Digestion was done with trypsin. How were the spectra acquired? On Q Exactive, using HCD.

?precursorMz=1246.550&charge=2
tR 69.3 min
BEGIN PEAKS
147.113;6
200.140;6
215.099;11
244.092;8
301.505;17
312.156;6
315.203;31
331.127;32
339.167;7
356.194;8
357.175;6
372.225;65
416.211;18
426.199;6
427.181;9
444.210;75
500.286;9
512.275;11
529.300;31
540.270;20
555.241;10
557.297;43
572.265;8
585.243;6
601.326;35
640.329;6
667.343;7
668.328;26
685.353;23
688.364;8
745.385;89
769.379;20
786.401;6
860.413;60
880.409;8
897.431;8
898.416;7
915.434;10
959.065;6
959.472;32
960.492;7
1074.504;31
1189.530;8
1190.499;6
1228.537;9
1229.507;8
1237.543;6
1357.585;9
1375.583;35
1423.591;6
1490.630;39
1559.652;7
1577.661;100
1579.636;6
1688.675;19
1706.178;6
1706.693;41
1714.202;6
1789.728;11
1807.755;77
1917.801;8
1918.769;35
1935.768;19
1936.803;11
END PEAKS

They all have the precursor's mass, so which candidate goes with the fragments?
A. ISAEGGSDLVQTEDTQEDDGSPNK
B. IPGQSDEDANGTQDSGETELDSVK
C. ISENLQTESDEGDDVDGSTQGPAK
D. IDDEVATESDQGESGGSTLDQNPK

Result: C, ISENLQTESDEGDDVDGSTQGPAK. Matches (b and y ions) = 1 for A, 1 for B, 21 for C and 3 for D.

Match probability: 99%
Interpreted peaks: 147.113: y(1)+ | 200.140: y(2)-H2O+ | 244.092: internal-EN | 312.156: b(3)-H2O+ | 315.203: y(3)+ | 331.127: internal-SEN | 339.167: internal-ENL-H2O | 356.194: internal-NLQ | 357.175: internal-ENL | 372.225: y(4)+ | 416.211: a(4)+ | 426.199: b(4)-H2O+ | 427.181: b(4)-NH3+ | 444.210: b(4)+ | 500.286: y(5)+ | 529.300: a(5)+ | 540.270: b(5)-NH3+ | 557.297: b(5)+ | 601.326: y(6)+ | 667.343: b(6)-H2O+ | 668.328: b(6)-NH3+ | 685.353: b(6)+ | 688.364: y(7)+ | 745.385: y(8)+ | 769.379: b(7)-NH3+ | 786.401: b(7)+ | 860.413: y(9)+ | 897.431: b(8)-H2O+ | 898.416: b(8)-NH3+ | 915.434: b(8)+ | 959.472: y(10)+ | 1074.504: y(11)+ | 1189.530: y(12)+ | 1228.537: b(11)-H2O+ | 1229.507: b(11)-NH3+ | 1237.543: parent-H2O++ | 1357.585: y(14)-H2O+ | 1375.583: y(14)+ | 1490.630: y(15)+ | 1559.652: y(16)-H2O+ | 1577.661: y(16)+ | 1688.675: y(17)-H2O+ | 1706.693: y(17)+ | 1789.728: y(18)-H2O+ | 1807.755: y(18)+ | 1917.801: y(19)-H2O+ | 1918.769: y(19)-NH3+